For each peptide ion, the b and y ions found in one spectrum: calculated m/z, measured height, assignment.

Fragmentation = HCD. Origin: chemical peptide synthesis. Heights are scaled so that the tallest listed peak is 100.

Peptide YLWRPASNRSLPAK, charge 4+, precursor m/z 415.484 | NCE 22
mz 147.113 intens 4 <y1>; mz 277.155 intens 5 <b2>; mz 310.171 intens 1 <b4++>; mz 315.203 intens 1 <y3>; mz 347.533 intens 1 <y10+++>
mz 358.698 intens 1 <b5++>; mz 382.205 intens 1 <b9+++>; mz 399.567 intens 3 <y11+++>; mz 411.216 intens 1 <b10+++>; mz 436.751 intens 1 <y8++>
mz 461.593 intens 100 <y12+++>; mz 472.270 intens 1 <y9++>; mz 481.261 intens 1 <b12+++>; mz 499.288 intens 43 <y13+++>; mz 504.941 intens 1 <b13+++>
mz 520.796 intens 4 <y10++>; mz 572.804 intens 1 <b9++>; mz 619.335 intens 5 <b4>; mz 672.862 intens 2 <b11++>

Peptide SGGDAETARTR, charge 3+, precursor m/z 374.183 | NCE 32
mz 145.061 intens 28 <b2>; mz 175.119 intens 26 <y1>; mz 202.082 intens 4 <b3>; mz 252.156 intens 3 <y4++>; mz 276.167 intens 7 <y2>
mz 302.680 intens 22 <y5++>; mz 317.109 intens 1 <b4>; mz 367.201 intens 11 <y6++>; mz 402.720 intens 100 <y7++>; mz 432.268 intens 1 <y3>
mz 460.233 intens 20 <y8++>; mz 488.744 intens 44 <y9++>; mz 503.305 intens 3 <y4>; mz 517.255 intens 67 <y10++>; mz 604.353 intens 4 <y5>
mz 733.395 intens 2 <y6>

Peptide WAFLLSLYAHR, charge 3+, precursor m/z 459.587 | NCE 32
mz 156.593 intens 3 <y2++>; mz 175.119 intens 29 <y1>; mz 192.111 intens 2 <y3++>; mz 258.124 intens 27 <b2>; mz 273.643 intens 11 <y4++>
mz 312.178 intens 20 <y2>; mz 330.185 intens 9 <y5++>; mz 373.701 intens 13 <y6++>; mz 383.215 intens 56 <y3>; mz 405.192 intens 13 <b3>
mz 430.243 intens 12 <y7++>; mz 486.785 intens 8 <y8++>; mz 518.276 intens 2 <b4>; mz 546.278 intens 100 <y4>; mz 560.319 intens 4 <y9++>
mz 595.838 intens 3 <y10++>; mz 659.362 intens 38 <y5>; mz 746.394 intens 99 <y6>; mz 859.478 intens 62 <y7>; mz 972.562 intens 12 <y8>

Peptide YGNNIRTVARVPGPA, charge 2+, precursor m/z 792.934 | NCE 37
mz 187.108 intens 100 <y2>; mz 221.092 intens 10 <b2>; mz 244.129 intens 31 <y3>; mz 335.135 intens 8 <b3>; mz 341.182 intens 64 <y4>
mz 449.178 intens 16 <b4>; mz 568.849 intens 9 <y11++>; mz 573.312 intens 58 <b10++>; mz 622.847 intens 14 <b11++>; mz 667.389 intens 12 <y7>
mz 766.457 intens 13 <y8>; mz 867.505 intens 35 <y9>; mz 989.516 intens 11 <b9>

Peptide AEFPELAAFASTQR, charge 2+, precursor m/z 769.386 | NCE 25
mz 175.119 intens 2 <y1>; mz 201.087 intens 19 <b2>; mz 303.178 intens 1 <y2>; mz 348.155 intens 8 <b3>; mz 404.225 intens 4 <y3>
mz 445.208 intens 1 <b4>; mz 491.257 intens 11 <y4>; mz 547.285 intens 1 <y10++>; mz 562.294 intens 14 <y5>; mz 574.251 intens 4 <b5>
mz 595.812 intens 100 <y11++>; mz 669.346 intens 62 <y12++>; mz 687.335 intens 9 <b6>; mz 709.363 intens 23 <y6>; mz 758.372 intens 9 <b7>
mz 780.400 intens 34 <y7>; mz 829.409 intens 6 <b8>; mz 851.437 intens 35 <y8>; mz 964.521 intens 15 <y9>; mz 976.477 intens 3 <b9>
mz 1047.515 intens 2 <b10>; mz 1093.564 intens 7 <y10>; mz 1190.616 intens 43 <y11>; mz 1337.685 intens 4 <y12>

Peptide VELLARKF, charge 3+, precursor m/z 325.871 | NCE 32
mz 166.086 intens 35 <y1>; mz 229.118 intens 8 <b2>; mz 294.181 intens 28 <y2>; mz 317.705 intens 6 <y5++>; mz 374.247 intens 9 <y6++>
mz 450.282 intens 10 <y3>; mz 521.319 intens 97 <y4>; mz 634.404 intens 100 <y5>; mz 747.488 intens 6 <y6>

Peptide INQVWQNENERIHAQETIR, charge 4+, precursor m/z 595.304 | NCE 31
mz 175.119 intens 15 <y1>; mz 228.134 intens 35 <b2>; mz 356.193 intens 28 <b3>; mz 389.251 intens 7 <y3>; mz 427.728 intens 5 <y7++>
mz 455.261 intens 5 <b4>; mz 456.244 intens 6 <y11+++>; mz 518.293 intens 7 <y4>; mz 537.273 intens 11 <y13+++>; mz 562.320 intens 10 <y9++>
mz 579.959 intens 15 <y14+++>; mz 626.841 intens 8 <y10++>; mz 641.986 intens 79 <y15+++>; mz 646.352 intens 10 <y5>; mz 675.008 intens 29 <y16+++>
mz 683.863 intens 23 <y11++>; mz 706.339 intens 15 <b11++>; mz 717.389 intens 17 <y6>; mz 717.695 intens 6 <y17+++>; mz 735.366 intens 4 <b18+++>
mz 748.384 intens 18 <y12++>; mz 755.709 intens 11 <y18+++>; mz 805.406 intens 100 <y13++>; mz 854.448 intens 5 <y7>; mz 869.435 intens 70 <y14++>
mz 962.475 intens 89 <y15++>; mz 1012.009 intens 26 <y16++>

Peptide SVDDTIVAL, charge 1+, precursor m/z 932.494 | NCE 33
mz 187.108 intens 41 <b2>; mz 302.135 intens 29 <b3>; mz 417.162 intens 34 <b4>; mz 518.209 intens 100 <b5>; mz 631.293 intens 22 <b6>

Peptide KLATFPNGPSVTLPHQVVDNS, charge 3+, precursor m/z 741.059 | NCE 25
mz 106.050 intens 21 <y1>; mz 220.093 intens 24 <y2>; mz 335.120 intens 25 <y3>; mz 507.274 intens 10 <b10++>; mz 561.340 intens 42 <b5>
mz 607.332 intens 26 <b12++>; mz 663.874 intens 15 <b13++>; mz 829.457 intens 21 <b8>; mz 844.960 intens 23 <b16++>; mz 894.494 intens 89 <b17++>
mz 895.427 intens 68 <y8>; mz 944.028 intens 81 <b18++>; mz 1001.541 intens 100 <b19++>; mz 1008.511 intens 15 <y9>; mz 1058.563 intens 34 <b20++>
mz 1109.559 intens 19 <y10>; mz 1112.610 intens 15 <b11>

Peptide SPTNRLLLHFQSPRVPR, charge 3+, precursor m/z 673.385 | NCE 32
mz 175.119 intens 100 <y1>; mz 185.092 intens 41 <b2>; mz 272.172 intens 34 <y2>; mz 312.701 intens 11 <y5++>; mz 371.240 intens 14 <y3>
mz 493.780 intens 19 <y8++>; mz 516.801 intens 25 <b9++>; mz 562.310 intens 33 <y9++>; mz 590.335 intens 33 <b10++>; mz 618.852 intens 13 <y10++>
mz 654.365 intens 34 <b11++>; mz 669.368 intens 16 <b6>; mz 675.394 intens 21 <y11++>; mz 731.936 intens 24 <y12++>; mz 782.452 intens 24 <b7>
mz 824.458 intens 15 <b14++>; mz 895.536 intens 37 <b8>; mz 1032.595 intens 17 <b9>; mz 1179.663 intens 13 <b10>